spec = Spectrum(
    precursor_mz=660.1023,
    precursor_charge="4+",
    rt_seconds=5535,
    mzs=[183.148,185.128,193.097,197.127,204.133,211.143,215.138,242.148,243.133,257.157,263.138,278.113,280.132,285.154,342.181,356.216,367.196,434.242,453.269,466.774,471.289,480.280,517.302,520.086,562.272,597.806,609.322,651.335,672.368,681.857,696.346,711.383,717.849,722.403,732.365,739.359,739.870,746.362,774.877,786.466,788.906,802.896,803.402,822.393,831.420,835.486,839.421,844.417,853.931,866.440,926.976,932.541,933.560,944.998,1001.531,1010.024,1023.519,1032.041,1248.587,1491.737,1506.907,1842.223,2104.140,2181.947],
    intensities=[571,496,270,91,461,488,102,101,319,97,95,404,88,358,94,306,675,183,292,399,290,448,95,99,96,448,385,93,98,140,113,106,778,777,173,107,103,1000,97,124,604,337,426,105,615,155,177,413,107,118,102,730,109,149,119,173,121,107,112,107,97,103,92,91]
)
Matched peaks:
m/z 204.133: y2 +GK
m/z 367.196: y3 +Y
m/z 480.280: y4 +I
m/z 609.322: y5 +E
m/z 722.403: y6 +L
m/z 835.486: y7 +L
m/z 932.541: y8 +P
m/z 466.774: y8^2
m/z 517.302: y9^2 +T
m/z 926.976: y17^2
m/z 1032.041: y19^2 +PL
m/z 185.128: b2 +LA
m/z 242.148: b3 +G
m/z 672.368: b7
m/z 1023.519: y19-NH3^2
m/z 278.113: internal-GYG
m/z 356.216: internal-LLE
m/z 453.269: internal-PLLE
Candidate: LAGYGLPLVSNVPDGLTPLLEIYGK plus a calcium ion in place of two protons (+37.947 Da), site not determined
ID confidence: highly likely, 90%
Species: Phaeodactylum tricornutum | Precursor neutral mass: 2636.380 Da

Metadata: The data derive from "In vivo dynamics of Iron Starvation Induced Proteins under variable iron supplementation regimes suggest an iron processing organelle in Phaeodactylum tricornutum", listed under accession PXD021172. Species of origin: Phaeodactylum tricornutum. Conditions of this sample: material: cells. Protease for the digest: trypsin. Instrument: Q Exactive Plus.